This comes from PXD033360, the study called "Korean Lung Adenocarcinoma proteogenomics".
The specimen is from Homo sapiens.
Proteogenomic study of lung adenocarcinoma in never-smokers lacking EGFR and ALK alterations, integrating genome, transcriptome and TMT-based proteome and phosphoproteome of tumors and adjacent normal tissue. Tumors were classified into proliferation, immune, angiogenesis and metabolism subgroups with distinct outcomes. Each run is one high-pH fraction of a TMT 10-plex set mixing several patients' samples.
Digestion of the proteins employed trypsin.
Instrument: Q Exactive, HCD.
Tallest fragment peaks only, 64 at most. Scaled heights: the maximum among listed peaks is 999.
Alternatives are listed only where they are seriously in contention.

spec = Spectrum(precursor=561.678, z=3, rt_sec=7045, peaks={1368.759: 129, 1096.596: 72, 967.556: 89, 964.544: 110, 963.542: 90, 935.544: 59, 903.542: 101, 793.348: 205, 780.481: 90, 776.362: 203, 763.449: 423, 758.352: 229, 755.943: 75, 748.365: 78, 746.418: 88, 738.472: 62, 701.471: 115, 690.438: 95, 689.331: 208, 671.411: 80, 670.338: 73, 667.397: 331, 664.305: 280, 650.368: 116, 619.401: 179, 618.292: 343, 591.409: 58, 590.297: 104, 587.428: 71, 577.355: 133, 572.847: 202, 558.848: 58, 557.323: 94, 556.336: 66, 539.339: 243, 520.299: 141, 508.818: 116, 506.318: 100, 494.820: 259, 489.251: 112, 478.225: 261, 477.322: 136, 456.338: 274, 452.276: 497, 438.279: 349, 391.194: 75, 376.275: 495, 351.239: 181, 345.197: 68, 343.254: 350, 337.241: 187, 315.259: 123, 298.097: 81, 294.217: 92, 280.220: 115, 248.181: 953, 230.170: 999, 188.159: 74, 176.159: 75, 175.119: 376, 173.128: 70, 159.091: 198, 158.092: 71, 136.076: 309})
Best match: [TMT6plex]-K[TMT6plex]NW[Oxidation]IQYK[TMT6plex], 90%
PTMs: a TMT 6/10/11-plex tag on the N-terminus, a TMT 6/10/11-plex tag on K1, oxidation on W3 and a TMT 6/10/11-plex tag on K7; Elemental formula: C71[13C]12H130N15[15N]3O18; Calculated monoisotopic mass: 1682.0124 Da; Matched intensity: 38%; From protein: Fibrinogen gamma chain (FGG, P02679); Residues: 232-238; Order taken from the database: none
Peak annotations: y1 376.275; y2 539.339; y3 667.397; y4 780.481; y6 1096.596; b1 587.428; b1++ 294.217; b2 701.471; b2++ 351.239; b3 903.542; b3++ 452.276; b4++ 508.818; b5++ 572.847; y3-NH3 650.368; y4-NH3 763.449; Imm-Y 136.076; Imm-W 159.091; intact tag 230.170